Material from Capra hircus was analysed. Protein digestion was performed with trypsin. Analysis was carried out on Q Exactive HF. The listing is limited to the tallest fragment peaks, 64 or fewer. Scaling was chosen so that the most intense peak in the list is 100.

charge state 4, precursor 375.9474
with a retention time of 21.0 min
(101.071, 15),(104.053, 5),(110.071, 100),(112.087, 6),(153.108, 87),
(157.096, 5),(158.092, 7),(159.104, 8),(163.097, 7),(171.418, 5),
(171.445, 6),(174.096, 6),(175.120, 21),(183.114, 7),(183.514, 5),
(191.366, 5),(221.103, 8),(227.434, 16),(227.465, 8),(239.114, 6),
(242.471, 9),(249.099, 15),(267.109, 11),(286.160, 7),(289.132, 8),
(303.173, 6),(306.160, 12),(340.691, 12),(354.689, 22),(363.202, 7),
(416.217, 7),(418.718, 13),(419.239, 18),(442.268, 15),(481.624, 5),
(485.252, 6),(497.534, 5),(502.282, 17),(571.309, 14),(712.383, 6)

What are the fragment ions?
m/z 175.12: y1 +R
m/z 306.16: y2 +M
m/z 419.24: y3 +L
m/z 442.27: b1 +[+304.2054]-H
m/z 571.31: b2 +E
m/z 286.16: b2²⁺
m/z 354.69: b3²⁺ +H
m/z 418.72: b4²⁺ +Q
m/z 158.09: y1-NH3
m/z 289.13: y2-NH3
m/z 502.28: y4-CH4SO
m/z 239.11: internal-EH-CO
m/z 249.10: internal-EH-H2O
m/z 267.11: internal-EH
m/z 101.07: Q immonium
m/z 104.05: M immonium
m/z 110.07: H immonium
m/z 112.09: R-NH3 immonium

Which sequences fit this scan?
[+304.2054]-HEHQVM[+15.9949]LMR
Conf.: very strong, 99%

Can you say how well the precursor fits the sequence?
m/z calculated: 375.9484. Resulting error: -2.6 ppm.

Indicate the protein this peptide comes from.
Non-POU domain-containing octamer-binding protein (NONO, A0A452DKZ8), residues 304 to 312; it is shared, with other genes numbering 1.

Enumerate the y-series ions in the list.
y1, y2 and y3.

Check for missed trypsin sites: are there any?
None.